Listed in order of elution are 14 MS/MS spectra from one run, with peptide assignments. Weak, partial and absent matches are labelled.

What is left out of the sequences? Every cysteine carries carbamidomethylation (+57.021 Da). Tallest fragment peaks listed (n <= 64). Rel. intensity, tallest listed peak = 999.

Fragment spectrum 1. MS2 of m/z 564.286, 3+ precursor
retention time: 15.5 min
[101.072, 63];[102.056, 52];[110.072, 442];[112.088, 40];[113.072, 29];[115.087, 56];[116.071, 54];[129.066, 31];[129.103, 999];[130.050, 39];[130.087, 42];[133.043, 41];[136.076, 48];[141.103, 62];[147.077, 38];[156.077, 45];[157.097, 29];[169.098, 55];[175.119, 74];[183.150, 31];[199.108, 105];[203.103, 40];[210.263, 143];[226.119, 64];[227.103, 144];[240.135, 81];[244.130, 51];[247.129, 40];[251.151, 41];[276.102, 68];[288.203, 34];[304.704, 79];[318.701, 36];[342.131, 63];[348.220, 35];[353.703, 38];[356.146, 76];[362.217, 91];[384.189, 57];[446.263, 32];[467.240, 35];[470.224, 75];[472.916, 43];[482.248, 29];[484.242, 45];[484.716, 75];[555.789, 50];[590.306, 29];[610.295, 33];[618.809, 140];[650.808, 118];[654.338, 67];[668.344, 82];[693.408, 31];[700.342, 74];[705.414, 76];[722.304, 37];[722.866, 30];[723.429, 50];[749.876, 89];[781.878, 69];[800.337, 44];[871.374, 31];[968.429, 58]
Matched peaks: {"y2": 247.129, "y3": 384.189, "y6": 800.337, "y7": 871.374, "y8": 968.429, "y8^2+": 484.716, "y13^2+": 781.878, "b5^2+": 318.701, "b6": 723.429, "b6^2+": 362.217, "b8^2+": 446.263, "b10^2+": 590.306, "b11^2+": 654.338, "b12^2+": 722.866, "b6-H2O": 705.414, "b6-NH3^2+": 353.703, "internal PACQQH": 722.304, "imm(Q)": 101.072, "imm(H)": 110.072, "imm(R-NH3)": 112.088, "imm(C(cam))": 133.043}
Candidate: KTRHLSPACQQHLD
Match probability: 99%
Elemental formula: C70H115N25O22S | Monoisotopic mass: 1689.8369 Da | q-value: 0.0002

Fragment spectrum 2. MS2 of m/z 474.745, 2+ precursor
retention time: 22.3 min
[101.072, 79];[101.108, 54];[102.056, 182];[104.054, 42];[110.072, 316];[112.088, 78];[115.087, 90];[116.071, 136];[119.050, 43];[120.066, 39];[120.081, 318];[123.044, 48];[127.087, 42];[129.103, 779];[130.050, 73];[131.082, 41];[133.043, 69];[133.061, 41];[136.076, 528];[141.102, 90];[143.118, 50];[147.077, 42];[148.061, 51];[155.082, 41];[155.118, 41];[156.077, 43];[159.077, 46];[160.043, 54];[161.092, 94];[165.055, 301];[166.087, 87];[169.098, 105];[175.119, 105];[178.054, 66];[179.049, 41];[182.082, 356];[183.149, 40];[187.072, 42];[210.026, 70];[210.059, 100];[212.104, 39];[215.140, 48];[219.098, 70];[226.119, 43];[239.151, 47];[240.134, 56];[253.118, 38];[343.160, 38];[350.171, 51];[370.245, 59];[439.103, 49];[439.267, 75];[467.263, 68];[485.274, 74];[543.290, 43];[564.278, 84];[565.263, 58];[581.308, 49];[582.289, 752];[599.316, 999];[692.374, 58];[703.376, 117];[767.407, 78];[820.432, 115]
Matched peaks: {"y1": 182.082, "y2": 253.118, "y3": 350.171, "b3": 370.245, "b4": 485.274, "b5": 599.316, "b7": 767.407, "b2-H2O": 239.151, "b2-NH3": 240.134, "b4-H2O": 467.263, "b5-H2O": 581.308, "b5-NH3": 582.289, "a1": 101.108, "internal PA-CO": 141.102, "internal PA": 169.098, "internal NP": 212.104, "internal IDN": 343.160, "imm(Q)": 101.072, "imm(Y)": 136.076}
Candidate: KQIDNPAY
Match probability: 99%
Elemental formula: C42H65N11O14 | Monoisotopic mass: 947.4712 Da | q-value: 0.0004

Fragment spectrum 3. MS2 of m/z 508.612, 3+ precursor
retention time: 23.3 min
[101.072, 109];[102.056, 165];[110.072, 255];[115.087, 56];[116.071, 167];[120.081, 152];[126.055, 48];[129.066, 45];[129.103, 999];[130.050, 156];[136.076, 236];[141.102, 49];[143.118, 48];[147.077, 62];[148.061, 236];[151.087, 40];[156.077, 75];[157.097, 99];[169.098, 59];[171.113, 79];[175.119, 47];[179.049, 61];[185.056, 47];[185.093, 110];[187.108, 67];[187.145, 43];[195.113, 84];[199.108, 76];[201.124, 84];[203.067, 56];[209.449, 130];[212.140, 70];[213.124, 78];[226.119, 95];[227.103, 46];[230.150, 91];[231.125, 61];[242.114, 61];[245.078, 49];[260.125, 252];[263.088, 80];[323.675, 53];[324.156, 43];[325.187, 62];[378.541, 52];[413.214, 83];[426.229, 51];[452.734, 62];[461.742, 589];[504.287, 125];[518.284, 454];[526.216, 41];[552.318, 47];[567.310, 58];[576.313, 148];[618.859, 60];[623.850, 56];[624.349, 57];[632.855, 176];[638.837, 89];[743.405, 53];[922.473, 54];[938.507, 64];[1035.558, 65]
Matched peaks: {"y3": 260.125, "y7": 743.405, "b2": 230.150, "b6": 552.318, "b11^2+": 576.313, "b12^2+": 632.855, "y3-H2O": 242.114, "y13-H2O^2+": 638.837, "b2-H2O": 212.140, "b2-NH3": 213.124, "b11-H2O^2+": 567.310, "b12-H2O^2+": 623.850, "imm(Q)": 101.072, "b12-H2O^2+ isotope": 624.349}
Candidate: KTPPAGTQVRDLPSG
Match probability: 90%
Elemental formula: C65H110N20O22 | Monoisotopic mass: 1522.8104 Da | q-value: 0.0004

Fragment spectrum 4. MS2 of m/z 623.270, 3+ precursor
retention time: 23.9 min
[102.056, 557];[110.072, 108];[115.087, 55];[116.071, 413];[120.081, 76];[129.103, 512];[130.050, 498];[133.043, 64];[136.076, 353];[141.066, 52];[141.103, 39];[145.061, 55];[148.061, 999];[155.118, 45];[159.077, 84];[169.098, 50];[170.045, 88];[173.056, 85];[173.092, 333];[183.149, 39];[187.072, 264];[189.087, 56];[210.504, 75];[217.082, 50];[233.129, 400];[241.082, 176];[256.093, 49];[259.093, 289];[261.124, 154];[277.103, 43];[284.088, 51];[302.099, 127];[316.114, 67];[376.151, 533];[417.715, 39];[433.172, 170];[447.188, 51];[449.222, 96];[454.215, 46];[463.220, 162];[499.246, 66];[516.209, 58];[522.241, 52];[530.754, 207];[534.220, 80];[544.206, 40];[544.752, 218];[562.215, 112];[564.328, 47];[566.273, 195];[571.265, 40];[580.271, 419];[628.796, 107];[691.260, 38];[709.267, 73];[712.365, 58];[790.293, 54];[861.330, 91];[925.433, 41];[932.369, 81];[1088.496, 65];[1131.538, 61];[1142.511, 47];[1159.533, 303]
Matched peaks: {"y1": 148.061, "y2": 277.103, "y6": 709.267, "b6": 564.328, "b9": 925.433, "b9^2+": 463.220, "b10": 1088.496, "b10^2+": 544.752, "b11": 1159.533, "b11^2+": 580.271, "b12^2+": 628.796, "y1-H2O": 130.050, "y2-H2O": 259.093, "y3-H2O": 316.114, "y6-H2O": 691.260, "b3-H2O^2+": 141.103, "b9-H2O^2+": 454.215, "b11-NH3": 1142.511, "b11-H2O^2+": 571.265, "a11": 1131.538, "internal DG-CO": 145.061, "internal GE-CO": 159.077, "internal AP": 169.098, "internal DG": 173.056, "internal GE": 187.072, "internal PY-CO": 233.129, "internal PY": 261.124, "internal DGE-H2O": 284.088, "internal DGE": 302.099, "internal PYD": 376.151, "internal PYDG": 433.172, "internal APYD": 447.188, "internal PYDGE": 562.215, "imm(E)": 102.056, "imm(H)": 110.072, "imm(C(cam))": 133.043, "imm(Y)": 136.076}
Candidate: KVAAGHNSCYAPYDGEE
Match probability: 90%
Elemental formula: C79H114N22O29S | Monoisotopic mass: 1866.7843 Da | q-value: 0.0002

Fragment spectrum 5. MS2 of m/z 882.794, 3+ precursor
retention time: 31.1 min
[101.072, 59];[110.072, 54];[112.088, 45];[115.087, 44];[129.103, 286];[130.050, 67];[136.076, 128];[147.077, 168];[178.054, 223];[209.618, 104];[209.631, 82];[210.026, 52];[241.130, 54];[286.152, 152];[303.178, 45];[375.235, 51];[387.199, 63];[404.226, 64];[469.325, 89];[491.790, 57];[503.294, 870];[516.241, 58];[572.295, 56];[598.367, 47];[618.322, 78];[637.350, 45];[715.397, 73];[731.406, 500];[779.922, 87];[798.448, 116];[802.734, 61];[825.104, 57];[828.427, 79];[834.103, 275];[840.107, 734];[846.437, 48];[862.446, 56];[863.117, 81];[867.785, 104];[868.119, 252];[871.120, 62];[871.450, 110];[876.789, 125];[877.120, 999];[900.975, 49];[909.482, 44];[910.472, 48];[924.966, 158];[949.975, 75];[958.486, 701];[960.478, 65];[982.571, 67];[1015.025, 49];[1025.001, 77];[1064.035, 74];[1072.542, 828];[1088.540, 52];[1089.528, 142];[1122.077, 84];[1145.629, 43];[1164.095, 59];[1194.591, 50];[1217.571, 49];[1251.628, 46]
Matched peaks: {"y1": 147.077, "y2": 303.178, "y3": 404.226, "y4": 503.294, "y5": 618.322, "y6": 731.406, "y7": 846.437, "y8": 960.478, "y9": 1088.540, "y10": 1217.571, "y15^2+": 924.966, "y17^2+": 1025.001, "y18^2+": 1089.528, "b4": 469.325, "b5": 598.367, "b7": 798.448, "b9": 982.571, "b9^2+": 491.790, "b10": 1145.629, "b11^2+": 637.350, "b12^2+": 715.397, "b13^2+": 779.922, "b15^2+": 900.975, "b16^2+": 958.486, "b17^2+": 1015.025, "b18^2+": 1072.542, "b19^2+": 1122.077, "y1-NH3": 130.050, "y2-NH3": 286.152, "y3-NH3": 387.199, "y7-H2O": 828.427, "y20-NH3^2+": 1194.591, "b16-NH3^2+": 949.975, "b18-NH3^2+": 1064.035, "b20-NH3^2+": 1164.095, "precursor-H2O^3+": 876.789, "precursor-NH3^3+": 877.120, "imm(Q)": 101.072, "imm(R-NH3)": 112.088, "imm(Y)": 136.076}
Candidate: KLAREAELAYQREQNDLDVTRQ
Match probability: 99%
Elemental formula: C111H184N36O39 | Monoisotopic mass: 2645.3521 Da | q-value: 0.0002

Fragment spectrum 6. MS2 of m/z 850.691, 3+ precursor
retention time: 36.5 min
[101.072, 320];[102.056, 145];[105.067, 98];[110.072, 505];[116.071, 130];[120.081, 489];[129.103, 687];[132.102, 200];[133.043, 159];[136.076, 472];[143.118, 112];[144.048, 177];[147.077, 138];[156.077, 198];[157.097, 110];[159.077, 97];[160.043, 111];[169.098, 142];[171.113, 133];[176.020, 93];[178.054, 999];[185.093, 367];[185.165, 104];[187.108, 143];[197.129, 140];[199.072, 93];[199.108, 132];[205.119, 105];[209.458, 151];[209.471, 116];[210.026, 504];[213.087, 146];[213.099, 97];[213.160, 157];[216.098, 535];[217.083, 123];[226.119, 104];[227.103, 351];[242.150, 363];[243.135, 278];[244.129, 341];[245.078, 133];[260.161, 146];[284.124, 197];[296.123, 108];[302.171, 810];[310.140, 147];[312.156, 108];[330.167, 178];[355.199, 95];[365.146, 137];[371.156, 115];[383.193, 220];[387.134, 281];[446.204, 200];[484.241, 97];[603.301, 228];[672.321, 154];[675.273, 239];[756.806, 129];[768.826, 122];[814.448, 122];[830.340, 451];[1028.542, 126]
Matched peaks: {"y1": 132.102, "y2": 260.161, "b12^2+": 675.273, "b13^2+": 756.806, "b14^2+": 830.340, "y2-H2O": 242.150, "y2-NH3": 243.135, "y3-NH3": 330.167, "imm(Q)": 101.072, "imm(E)": 102.056, "imm(F)": 120.081, "imm(C(cam))": 133.043, "imm(Y)": 136.076}
Candidate: KARGDTCSDENDYFPECSASQL
Match probability: 60%
Lower-ranked matches: another sequence or form (40%)

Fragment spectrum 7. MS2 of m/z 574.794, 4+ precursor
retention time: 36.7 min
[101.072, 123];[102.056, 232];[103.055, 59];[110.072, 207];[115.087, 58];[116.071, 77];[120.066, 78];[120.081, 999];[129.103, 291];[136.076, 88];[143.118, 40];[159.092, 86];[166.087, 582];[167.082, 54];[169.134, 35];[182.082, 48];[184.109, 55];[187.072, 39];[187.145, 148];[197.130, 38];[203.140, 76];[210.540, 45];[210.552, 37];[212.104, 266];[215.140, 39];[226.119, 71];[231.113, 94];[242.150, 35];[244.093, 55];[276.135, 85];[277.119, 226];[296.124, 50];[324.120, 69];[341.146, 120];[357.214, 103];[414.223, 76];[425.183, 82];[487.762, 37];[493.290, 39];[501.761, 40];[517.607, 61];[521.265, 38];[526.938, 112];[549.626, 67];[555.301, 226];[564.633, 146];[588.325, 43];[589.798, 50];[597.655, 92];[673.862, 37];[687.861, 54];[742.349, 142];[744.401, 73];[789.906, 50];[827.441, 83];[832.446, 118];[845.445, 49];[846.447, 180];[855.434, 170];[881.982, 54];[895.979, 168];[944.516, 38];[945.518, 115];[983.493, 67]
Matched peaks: {"y1": 166.087, "b4": 493.290, "b9^2+": 501.761, "b13^2+": 789.906, "b13^3+": 526.938, "b14^2+": 846.447, "b14^3+": 564.633, "b15^2+": 895.979, "b15^3+": 597.655, "y2-H2O": 277.119, "b2-NH3": 226.119, "internal VP-CO": 169.134, "internal PN-CO": 184.109, "internal VP": 197.130, "internal PN": 212.104, "internal NE": 244.093, "internal PNE": 341.146, "imm(E)": 102.056, "imm(H)": 110.072, "imm(F)": 120.081}
Candidate: KNLHSTSPHFIRCIVPNEF
Match probability: 90%
Elemental formula: C103H158N30O28S | Monoisotopic mass: 2295.1583 Da | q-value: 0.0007

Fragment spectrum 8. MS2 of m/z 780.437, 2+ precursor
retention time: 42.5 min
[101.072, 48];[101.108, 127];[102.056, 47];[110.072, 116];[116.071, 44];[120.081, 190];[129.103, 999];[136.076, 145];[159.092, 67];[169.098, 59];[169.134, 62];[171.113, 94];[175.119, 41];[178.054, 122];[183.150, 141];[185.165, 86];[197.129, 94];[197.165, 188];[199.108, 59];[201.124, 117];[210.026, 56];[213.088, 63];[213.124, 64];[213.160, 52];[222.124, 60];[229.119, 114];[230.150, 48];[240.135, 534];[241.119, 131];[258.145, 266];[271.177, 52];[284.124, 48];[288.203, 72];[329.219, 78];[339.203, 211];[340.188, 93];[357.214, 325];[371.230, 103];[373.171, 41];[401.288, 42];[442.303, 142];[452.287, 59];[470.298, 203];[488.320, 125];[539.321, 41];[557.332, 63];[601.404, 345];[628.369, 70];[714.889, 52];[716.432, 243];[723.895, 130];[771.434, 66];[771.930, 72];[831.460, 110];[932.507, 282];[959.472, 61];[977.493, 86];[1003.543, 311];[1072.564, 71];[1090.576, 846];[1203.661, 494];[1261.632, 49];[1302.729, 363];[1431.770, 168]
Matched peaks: {"y2": 288.203, "y3": 401.288, "y4": 488.320, "y5": 601.404, "y6": 716.432, "y7": 831.460, "y8": 932.507, "y9": 1003.543, "y10": 1090.576, "y11": 1203.661, "y12": 1302.729, "y13": 1431.770, "b2": 258.145, "b3": 357.214, "b4": 470.298, "b5": 557.332, "b6": 628.369, "b9": 959.472, "b10": 1072.564, "b13^2+": 714.889, "y2-NH3": 271.177, "b2-H2O": 240.135, "b2-NH3": 241.119, "b3-H2O": 339.203, "b3-NH3": 340.188, "b4-H2O": 452.287, "b5-H2O": 539.321, "a1": 101.108, "a2": 230.150, "a3": 329.219, "a4": 442.303, "precursor-H2O^2+": 771.434, "precursor-NH3^2+": 771.930, "internal VL-CO": 185.165, "internal LS": 201.124, "internal VL": 213.160, "internal EV": 229.119, "internal VLSA": 371.230, "imm(E)": 102.056}
Candidate: KEVLSATDDLSIRI
Match probability: 99%
Elemental formula: C67H118N18O24 | Monoisotopic mass: 1558.8566 Da | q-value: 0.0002

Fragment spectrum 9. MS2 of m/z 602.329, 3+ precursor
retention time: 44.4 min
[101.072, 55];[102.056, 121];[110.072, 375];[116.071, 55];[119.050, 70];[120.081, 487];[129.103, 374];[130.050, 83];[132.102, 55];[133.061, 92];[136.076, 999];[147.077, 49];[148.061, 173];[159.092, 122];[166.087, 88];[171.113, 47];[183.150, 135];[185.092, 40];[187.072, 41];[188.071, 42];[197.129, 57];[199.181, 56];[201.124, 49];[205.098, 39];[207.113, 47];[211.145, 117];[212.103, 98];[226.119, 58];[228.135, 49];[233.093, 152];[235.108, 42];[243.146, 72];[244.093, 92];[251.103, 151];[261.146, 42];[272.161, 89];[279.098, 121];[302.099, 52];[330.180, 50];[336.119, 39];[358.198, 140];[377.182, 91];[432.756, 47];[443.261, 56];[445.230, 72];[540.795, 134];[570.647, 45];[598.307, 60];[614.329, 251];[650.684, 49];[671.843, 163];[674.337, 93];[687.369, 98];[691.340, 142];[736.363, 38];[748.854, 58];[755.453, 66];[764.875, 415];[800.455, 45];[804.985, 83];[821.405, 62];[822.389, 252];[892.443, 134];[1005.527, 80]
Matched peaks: {"y1": 148.061, "y2": 261.146, "y3": 358.198, "y4": 445.230, "y6": 687.369, "y7": 800.455, "b6": 674.337, "b7": 821.405, "b8": 892.443, "b9": 1005.527, "y1-H2O": 130.050, "imm(E)": 102.056, "imm(F)": 120.081}
Candidate: KSLETDFALINKSPLE
Match probability: 99%
Elemental formula: C81H133N19O27 | Monoisotopic mass: 1803.9618 Da | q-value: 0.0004

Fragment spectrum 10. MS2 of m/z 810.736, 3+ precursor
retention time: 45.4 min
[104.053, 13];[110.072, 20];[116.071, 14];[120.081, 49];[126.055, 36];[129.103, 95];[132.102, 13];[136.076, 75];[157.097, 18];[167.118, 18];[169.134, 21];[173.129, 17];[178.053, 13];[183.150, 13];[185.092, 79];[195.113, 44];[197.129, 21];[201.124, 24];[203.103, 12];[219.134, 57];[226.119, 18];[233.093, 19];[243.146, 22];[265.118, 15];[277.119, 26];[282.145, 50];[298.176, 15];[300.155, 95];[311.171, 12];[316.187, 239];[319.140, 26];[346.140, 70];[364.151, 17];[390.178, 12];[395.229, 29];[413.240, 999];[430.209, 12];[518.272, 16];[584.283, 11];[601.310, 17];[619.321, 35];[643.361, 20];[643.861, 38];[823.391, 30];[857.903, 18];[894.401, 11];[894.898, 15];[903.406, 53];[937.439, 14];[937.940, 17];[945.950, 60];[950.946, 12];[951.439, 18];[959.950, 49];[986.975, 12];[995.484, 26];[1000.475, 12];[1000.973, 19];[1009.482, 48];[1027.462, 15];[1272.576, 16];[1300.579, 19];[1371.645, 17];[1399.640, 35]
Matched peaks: {"y1": 132.102, "y2": 219.134, "y3": 316.187, "y4": 413.240, "b2": 243.146, "b5": 518.272, "b6": 619.321, "b15^2+": 823.391, "b16^2+": 903.406, "b17^2+": 959.950, "b18^2+": 1009.482, "y2-H2O": 201.124, "y3-H2O": 298.176, "y4-H2O": 395.229, "b2-NH3": 226.119, "b4-NH3": 430.209, "b6-H2O": 601.310, "b16-H2O^2+": 894.401, "b16-NH3^2+": 894.898, "b17-H2O^2+": 950.946, "b17-NH3^2+": 951.439, "b18-H2O^2+": 1000.475, "b18-NH3^2+": 1000.973, "internal PS-CO": 157.097, "internal PP-CO": 167.118, "internal PV-CO": 169.134, "internal PS": 185.092, "internal PP": 195.113, "internal PV": 197.129, "internal PPS": 282.145, "internal PVN": 311.171, "internal NGF": 319.140, "internal NGFA": 390.178, "imm(F)": 120.081}
Candidate: KNGFATPVNWRSGDDCIVPPSI
Match probability: 99%
Elemental formula: C107H164N30O33S | Monoisotopic mass: 2429.1798 Da | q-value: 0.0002

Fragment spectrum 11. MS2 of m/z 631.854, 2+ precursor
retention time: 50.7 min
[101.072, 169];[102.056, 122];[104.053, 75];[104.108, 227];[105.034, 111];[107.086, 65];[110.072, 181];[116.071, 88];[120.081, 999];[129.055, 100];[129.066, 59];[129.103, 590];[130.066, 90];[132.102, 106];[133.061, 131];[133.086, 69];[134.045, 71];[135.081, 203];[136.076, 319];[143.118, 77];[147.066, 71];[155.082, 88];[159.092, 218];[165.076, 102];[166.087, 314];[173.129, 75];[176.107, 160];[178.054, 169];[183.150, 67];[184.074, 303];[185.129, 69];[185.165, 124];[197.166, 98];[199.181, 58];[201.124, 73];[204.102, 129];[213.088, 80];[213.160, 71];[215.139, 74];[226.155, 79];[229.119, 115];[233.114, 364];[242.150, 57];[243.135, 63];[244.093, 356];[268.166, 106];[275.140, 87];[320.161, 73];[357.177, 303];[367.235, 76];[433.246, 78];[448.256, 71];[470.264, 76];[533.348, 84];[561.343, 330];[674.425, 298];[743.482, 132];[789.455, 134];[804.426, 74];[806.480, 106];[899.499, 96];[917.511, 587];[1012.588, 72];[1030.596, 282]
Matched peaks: {"y1": 134.045, "y2": 233.114, "b4": 448.256, "b5": 561.343, "b6": 674.425, "b7": 789.455, "b8": 917.511, "b9": 1030.596, "b8-H2O": 899.499, "b9-H2O": 1012.588, "a5": 533.348, "internal TFA": 320.161, "internal IDQ": 357.177, "internal TFAL": 433.246, "internal LIDQ": 470.264, "imm(Q)": 101.072, "imm(F)": 120.081}
Candidate: KTFALIDQLVD
Match probability: 99%
Elemental formula: C58H95N13O18 | Monoisotopic mass: 1261.6918 Da | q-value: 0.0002

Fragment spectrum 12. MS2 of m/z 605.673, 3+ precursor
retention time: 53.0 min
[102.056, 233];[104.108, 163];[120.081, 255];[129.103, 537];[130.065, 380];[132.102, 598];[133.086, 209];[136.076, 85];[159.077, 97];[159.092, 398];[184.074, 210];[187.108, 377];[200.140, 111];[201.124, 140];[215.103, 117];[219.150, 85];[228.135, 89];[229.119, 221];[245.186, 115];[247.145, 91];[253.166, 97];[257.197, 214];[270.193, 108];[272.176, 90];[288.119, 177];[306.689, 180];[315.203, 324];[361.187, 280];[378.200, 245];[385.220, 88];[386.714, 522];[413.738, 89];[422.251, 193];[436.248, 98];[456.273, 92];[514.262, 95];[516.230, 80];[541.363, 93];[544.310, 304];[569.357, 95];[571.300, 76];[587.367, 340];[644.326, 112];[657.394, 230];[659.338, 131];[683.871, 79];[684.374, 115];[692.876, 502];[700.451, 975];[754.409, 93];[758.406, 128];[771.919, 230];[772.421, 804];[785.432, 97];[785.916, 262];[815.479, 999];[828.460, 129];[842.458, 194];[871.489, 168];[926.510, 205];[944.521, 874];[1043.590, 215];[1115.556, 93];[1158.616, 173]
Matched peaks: {"y1": 132.102, "y2": 245.186, "y4": 587.367, "y5": 700.451, "y6": 815.479, "y7": 944.521, "y8": 1043.590, "y9": 1158.616, "b2": 257.197, "b2^2+": 129.103, "b5": 544.310, "b6": 657.394, "b7": 772.421, "b7^2+": 386.714, "b8": 871.489, "b8^2+": 436.248, "b10": 1115.556, "b12^2+": 692.876, "b13^2+": 785.916, "b14^2+": 842.458, "y4-H2O": 569.357, "y7-H2O": 926.510, "y9-NH3^2+": 571.300, "b7-H2O": 754.409, "b7-NH3^2+": 378.200, "b12-H2O^2+": 683.871, "internal TG": 159.077, "internal DV-CO": 187.108, "internal ID-CO": 201.124, "internal DV": 215.103, "internal ID": 229.119, "internal LR": 270.193, "internal TGE": 288.119, "internal DLR": 385.220, "internal LRW": 456.273, "internal EDLR": 514.262, "imm(E)": 102.056, "imm(W)": 159.092, "b12-H2O^2+ isotope": 684.374}
Candidate: KKTGEIDVEDLRWLL
Match probability: 99%
Elemental formula: C82H135N21O25 | Monoisotopic mass: 1813.9938 Da | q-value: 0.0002

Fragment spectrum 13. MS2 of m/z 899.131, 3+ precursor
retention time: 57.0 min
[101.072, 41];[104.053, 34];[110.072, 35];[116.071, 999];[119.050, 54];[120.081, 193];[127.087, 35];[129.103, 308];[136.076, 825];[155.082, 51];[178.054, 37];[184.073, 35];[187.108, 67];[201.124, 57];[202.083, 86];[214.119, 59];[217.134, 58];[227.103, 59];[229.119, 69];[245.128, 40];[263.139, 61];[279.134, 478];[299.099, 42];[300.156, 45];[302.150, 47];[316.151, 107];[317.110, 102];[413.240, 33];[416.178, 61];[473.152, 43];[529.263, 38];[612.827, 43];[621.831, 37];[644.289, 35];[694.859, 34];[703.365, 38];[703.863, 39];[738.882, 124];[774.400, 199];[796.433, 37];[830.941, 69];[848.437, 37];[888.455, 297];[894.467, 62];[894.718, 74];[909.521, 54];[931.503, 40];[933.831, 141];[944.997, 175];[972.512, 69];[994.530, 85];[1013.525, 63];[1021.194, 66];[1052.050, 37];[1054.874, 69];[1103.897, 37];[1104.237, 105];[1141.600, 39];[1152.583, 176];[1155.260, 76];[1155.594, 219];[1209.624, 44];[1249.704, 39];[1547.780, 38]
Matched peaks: {"y1": 116.071, "y2": 279.134, "b7": 796.433, "b8": 909.521, "b10": 1141.600, "b11^2+": 621.831, "b12^2+": 703.365, "b13^2+": 738.882, "b14": 1547.780, "b14^2+": 774.400, "b15^2+": 830.941, "b16^2+": 888.455, "b17^2+": 944.997, "b18^2+": 994.530, "b21^2+": 1152.583, "b11-H2O^2+": 612.827, "internal NS-H2O": 184.073, "internal ID-CO": 201.124, "internal NS": 202.083, "internal VN": 214.119, "internal ID": 229.119, "internal NSD-H2O": 299.099, "internal EGI": 300.156, "internal SDI": 316.151, "internal NSD": 317.110, "internal AIDL": 413.240, "internal VNSD": 416.178, "imm(M)": 104.053, "imm(Y)": 136.076, "b12^2+ isotope": 703.863}
Candidate: KLPRDEGITMTYAAIDLVNSDIYP
Match probability: 99%
Elemental formula: C120H191N29O39S | Monoisotopic mass: 2694.3575 Da | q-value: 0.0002

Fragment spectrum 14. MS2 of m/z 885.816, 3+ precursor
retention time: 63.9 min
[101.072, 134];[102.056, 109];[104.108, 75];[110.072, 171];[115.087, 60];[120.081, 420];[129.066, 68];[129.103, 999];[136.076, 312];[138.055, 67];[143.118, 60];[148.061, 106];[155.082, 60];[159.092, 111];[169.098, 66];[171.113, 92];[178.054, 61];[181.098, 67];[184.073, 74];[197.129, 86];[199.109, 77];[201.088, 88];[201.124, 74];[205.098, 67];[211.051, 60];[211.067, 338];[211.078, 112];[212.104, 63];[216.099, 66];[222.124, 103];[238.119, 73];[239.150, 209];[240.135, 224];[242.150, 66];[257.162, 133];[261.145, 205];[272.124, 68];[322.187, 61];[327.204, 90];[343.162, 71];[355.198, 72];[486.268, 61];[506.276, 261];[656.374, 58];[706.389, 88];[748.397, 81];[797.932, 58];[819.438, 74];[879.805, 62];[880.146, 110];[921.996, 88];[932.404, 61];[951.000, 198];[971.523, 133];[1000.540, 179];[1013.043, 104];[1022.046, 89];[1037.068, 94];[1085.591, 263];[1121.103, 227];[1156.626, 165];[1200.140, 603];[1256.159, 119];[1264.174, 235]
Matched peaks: {"y4": 506.276, "y7": 819.438, "y18^2+": 951.000, "y19^2+": 1000.540, "y21^2+": 1085.591, "y22^2+": 1121.103, "y23^2+": 1156.626, "y24^2+": 1200.140, "y25^2+": 1264.174, "b2": 257.162, "b5": 486.268, "b7": 656.374, "b2-H2O": 239.150, "b2-NH3": 240.135, "precursor-H2O^3+": 879.805, "precursor-NH3^3+": 880.146, "internal AGL": 242.150, "internal EAA": 272.124, "internal GLVG": 327.204, "imm(Q)": 101.072, "imm(E)": 102.056}
Candidate: KQSAAGLVGQELAREAAGVVVDMIRS
Match probability: 90%
Elemental formula: C112H195N35O37S | Monoisotopic mass: 2654.4174 Da | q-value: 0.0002

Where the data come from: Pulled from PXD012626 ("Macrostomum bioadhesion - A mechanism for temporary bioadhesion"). Organism of origin: Macrostomum lignano. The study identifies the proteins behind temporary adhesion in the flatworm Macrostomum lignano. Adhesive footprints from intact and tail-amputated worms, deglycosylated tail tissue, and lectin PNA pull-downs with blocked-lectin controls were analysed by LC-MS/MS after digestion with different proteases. Sample details: strain: DV1; material: tail tissue; extract: deglycosylated. Digestion was done with Lys-N. Note that the data were acquired on Q Exactive with HCD fragmentation.